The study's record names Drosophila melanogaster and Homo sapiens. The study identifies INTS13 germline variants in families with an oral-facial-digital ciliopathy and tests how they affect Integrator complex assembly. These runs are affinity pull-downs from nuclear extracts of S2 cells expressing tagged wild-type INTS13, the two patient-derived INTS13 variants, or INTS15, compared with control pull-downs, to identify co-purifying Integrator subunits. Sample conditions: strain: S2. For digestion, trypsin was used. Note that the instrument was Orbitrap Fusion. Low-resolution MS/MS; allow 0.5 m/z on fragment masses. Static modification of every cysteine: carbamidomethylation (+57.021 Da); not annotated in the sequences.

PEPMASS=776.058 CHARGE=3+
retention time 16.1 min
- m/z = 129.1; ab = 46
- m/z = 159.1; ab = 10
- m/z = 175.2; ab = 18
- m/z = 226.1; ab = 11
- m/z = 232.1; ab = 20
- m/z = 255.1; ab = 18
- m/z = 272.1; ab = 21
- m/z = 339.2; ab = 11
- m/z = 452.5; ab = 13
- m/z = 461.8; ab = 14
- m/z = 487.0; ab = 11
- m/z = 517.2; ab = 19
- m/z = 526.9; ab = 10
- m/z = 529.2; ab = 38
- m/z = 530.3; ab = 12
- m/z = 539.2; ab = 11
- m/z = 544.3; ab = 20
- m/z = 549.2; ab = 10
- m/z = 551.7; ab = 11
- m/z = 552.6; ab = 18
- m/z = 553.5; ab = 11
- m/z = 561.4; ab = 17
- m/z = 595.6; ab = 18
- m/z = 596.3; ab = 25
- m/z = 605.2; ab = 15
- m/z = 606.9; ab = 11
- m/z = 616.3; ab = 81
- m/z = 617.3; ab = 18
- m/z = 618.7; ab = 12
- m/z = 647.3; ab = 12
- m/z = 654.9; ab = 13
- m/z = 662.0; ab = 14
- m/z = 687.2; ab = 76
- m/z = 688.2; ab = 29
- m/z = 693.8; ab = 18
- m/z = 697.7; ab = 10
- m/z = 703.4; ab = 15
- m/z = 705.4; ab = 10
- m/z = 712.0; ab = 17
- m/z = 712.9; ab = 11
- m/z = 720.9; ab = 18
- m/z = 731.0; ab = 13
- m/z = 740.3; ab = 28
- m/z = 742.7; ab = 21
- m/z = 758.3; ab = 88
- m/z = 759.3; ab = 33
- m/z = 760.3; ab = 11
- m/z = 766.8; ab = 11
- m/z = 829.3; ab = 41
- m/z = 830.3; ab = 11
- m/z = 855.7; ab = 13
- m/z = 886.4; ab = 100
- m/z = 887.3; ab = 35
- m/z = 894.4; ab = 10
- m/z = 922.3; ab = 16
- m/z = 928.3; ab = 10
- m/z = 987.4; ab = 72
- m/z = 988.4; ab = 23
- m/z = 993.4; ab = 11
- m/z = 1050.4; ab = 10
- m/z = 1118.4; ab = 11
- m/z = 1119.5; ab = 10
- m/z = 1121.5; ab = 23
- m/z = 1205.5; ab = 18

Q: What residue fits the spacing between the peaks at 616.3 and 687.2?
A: They sit 70.9 apart, and that matches alanine (A) (residue mass 71.0).

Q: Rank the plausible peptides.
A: {"KPLGPNNSNQASMTGAAASGSLPR": 0.99}

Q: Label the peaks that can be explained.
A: y10 886.4 | y8 758.3 | y6 616.3 | y7 687.2 | y11 987.4 | y9 829.3 | y5 529.2 | y10 iso1 887.3 | y8 iso1 759.3 | y7 iso1 688.2 | y8-H2O or b15-H2O^2 740.3 | y11 iso1 988.4 | b11 1121.5 | y2 272.1 | y2-NH3 255.1 | y13 1205.5 | y6 iso1 617.3 | b14^2 720.9 | b11^2 561.4 | b9 922.3 | b12^2 605.2 | b9^2 461.8 | b18^2 855.7 | y5 iso1 530.3 | y9 iso1 830.3 | y12 1118.4 | b2 226.1 | b3 339.2 | b10 1050.4 | a9 894.4 | b20^2 928.3 | y12 iso1 1119.5